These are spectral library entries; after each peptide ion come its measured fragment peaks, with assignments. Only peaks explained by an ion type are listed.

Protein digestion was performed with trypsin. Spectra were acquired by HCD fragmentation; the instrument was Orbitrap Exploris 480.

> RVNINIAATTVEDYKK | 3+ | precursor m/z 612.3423
[
120.082, 8% b2-NH3 2+
129.103, 67% y1-H2O
129.113, 7% a1
130.088, 15% y1-NH3
136.077, 19% imm. Y
147.115, 20% y1
275.213, 13% y2
299.181, 25% b5 2+
344.147, 6% internal-VED
355.723, 28% b6 2+
370.223, 14% b3
391.244, 18% b7 2+
438.276, 13% y3
483.310, 18% b4
518.798, 11% b10-H2O 2+
597.350, 100% b5
682.348, 18% y5
710.436, 54% b6
781.477, 41% b7
852.520, 22% b8
882.463, 32% y7
935.566, 8% b9-H2O
983.510, 38% y8
1036.555, 10% y9-H2O
1037.575, 10% b10-NH3
1054.550, 39% y9
1125.606, 23% y10
]
Confidence: confident

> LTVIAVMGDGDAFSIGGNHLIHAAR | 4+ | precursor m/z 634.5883
[
104.054, 34% imm. M
120.081, 38% imm. F
173.131, 9% internal-TV-CO
175.120, 18% y1
185.167, 12% internal-VI-CO
197.130, 9% b2-H2O
201.124, 36% internal-TV
213.162, 13% internal-VI
215.141, 17% b2
284.197, 10% internal-VIA
296.201, 24% b3-H2O
314.211, 11% b3
317.196, 12% y3
427.291, 8% b4
454.254, 18% y4
494.778, 10% y9 2+
498.332, 14% b5
523.294, 100% y10 2+
567.339, 20% y5
579.393, 11% b6-H2O
579.832, 29% y11 2+
623.347, 73% y12 2+
680.424, 9% y6
688.373, 13% y13-NH3 2+
696.882, 36% y13 2+
732.405, 29% y14 2+
817.484, 8% y7
818.428, 19% y16 2+
875.941, 8% y17 2+
904.455, 47% y18 2+
969.973, 26% y19 2+
1045.560, 27% y10
]
Confidence: confident